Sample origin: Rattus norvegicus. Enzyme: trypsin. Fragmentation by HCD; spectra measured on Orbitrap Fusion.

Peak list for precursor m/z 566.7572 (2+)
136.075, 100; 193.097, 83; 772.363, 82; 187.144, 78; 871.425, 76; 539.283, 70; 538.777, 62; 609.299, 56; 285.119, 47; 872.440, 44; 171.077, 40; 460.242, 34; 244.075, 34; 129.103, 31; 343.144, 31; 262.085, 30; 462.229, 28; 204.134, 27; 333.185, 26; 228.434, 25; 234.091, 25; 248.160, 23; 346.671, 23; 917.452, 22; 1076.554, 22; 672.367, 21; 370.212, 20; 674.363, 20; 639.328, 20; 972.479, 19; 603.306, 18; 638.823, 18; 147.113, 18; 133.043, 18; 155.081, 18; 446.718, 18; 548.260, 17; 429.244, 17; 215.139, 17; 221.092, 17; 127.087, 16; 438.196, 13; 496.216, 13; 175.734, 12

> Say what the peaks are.
y3 +GTR 333.185, y4 +E 462.229, y5 +F 609.299, y6 +Y 772.363, y7 +V 871.425, y8 +T 972.479, b2 +C(+57.02)T 262.085, b2-H2O 244.075, b3-H2O 343.144, a1 133.043, a2 234.091, immonium Y 136.075

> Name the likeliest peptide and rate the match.
C(+57.02)TVYFEGTR
Chance of being right: 99%
Next best: none close